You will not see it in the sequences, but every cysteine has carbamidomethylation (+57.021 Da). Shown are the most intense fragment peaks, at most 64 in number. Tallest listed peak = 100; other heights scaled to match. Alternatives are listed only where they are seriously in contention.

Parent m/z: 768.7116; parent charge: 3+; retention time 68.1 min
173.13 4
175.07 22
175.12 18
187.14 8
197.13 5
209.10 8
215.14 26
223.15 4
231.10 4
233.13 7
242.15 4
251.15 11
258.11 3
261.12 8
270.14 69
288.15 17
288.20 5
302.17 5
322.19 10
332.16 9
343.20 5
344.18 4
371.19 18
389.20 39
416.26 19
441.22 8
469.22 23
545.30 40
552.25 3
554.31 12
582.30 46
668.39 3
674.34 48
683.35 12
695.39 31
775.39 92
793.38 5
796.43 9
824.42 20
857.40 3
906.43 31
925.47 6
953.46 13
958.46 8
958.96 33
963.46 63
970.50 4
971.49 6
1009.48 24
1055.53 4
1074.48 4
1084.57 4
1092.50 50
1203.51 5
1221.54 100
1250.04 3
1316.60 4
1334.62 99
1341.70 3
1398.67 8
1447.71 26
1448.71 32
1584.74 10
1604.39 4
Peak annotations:
175.12 y1 +R
288.20 y2 +I
416.26 y3 +Q
545.30 y4 +E
674.34 y5 +E
775.39 y6 +T
906.43 y7 +M
963.46 y8 +G
1092.50 y9 +E
1221.54 y10 +E
1334.62 y11 +I
1447.71 y12 +L
958.46 y16²⁺
175.07 b2 +SS
288.15 b3 +L
389.20 b4 +T
857.40 b8
970.50 b9 +L
1074.48 y9-H2O
1316.60 y11-H2O
270.14 b3-H2O
371.19 b4-H2O
187.14 int(LT-CO)
197.13 int(LT-H2O)
209.10 int(AH)
215.14 int(LT)
223.15 int(HL-CO)
231.10 int(TE)
233.13 int(PY-CO)
242.15 int(QI)
251.15 int(HL)
258.11 int(EQ)
261.12 int(PY)
302.17 int(SLT)
322.19 int(AHL)
332.16 int(PYA)
469.22 int(PYAH)
582.30 int(PYAHL)
695.39 int(PYAHLI)
1448.71 y12 isotope
Proposed peptide: SSLTPYAHLIEEGMTEEQIR
Confidence: 99%
Modified residues: none | Calculated monoisotopic mass: 2303.1104 Da | Precursor mass error: +1.1 ppm | Share of listed intensity explained: 83% | Bonds covered: 15 of 19 | Source protein: Mid2 domain-containing protein (SMACR_04286, A0A8S8ZYD0)

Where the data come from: Origin (species): Sordaria macrospora. Sample details: strain: R19027 (wild type); genotype: wild type; genome: PRJNA391581; material: mycelium; time: 7 days; medium: BMM liquid medium; method: trypsin digestion, pH 8. The proteins underwent trypsin digestion.